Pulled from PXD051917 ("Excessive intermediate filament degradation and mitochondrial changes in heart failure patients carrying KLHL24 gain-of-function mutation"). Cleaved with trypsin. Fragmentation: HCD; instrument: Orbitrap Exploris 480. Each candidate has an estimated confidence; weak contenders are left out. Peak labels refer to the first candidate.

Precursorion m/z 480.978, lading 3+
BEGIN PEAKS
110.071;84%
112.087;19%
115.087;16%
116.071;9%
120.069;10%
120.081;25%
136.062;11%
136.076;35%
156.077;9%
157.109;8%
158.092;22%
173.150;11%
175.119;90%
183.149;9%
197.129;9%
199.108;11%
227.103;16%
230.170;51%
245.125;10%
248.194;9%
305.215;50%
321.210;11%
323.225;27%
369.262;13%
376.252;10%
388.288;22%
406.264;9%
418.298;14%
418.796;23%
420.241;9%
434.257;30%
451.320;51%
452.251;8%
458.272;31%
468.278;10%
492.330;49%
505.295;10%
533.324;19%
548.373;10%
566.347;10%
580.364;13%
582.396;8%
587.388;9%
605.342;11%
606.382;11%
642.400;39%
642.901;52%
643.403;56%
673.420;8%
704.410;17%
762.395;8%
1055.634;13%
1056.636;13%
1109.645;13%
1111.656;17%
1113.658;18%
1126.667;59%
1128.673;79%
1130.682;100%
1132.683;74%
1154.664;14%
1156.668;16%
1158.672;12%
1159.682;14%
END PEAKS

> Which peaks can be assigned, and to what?
y1 175.119 | y4 458.272 | y5 605.342 | y6 704.410 | b1++ 369.262 | b2++ 418.796 | b3++ 492.330 | y1-H2O 157.109 | y1-NH3 158.092 | y2-NH3 245.125 | imm. R-NH3 112.087 | imm. F 120.081 | intact tag 305.215

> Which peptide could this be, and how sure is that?
1. [TMTpro]-K[TMTpro]VFPVSR: 0.95

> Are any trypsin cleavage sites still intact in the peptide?
1, located after K1.

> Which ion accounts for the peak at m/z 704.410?
The peak at m/z 704.410 is y6: the last 6 residues (VFPVSR), charge 1+.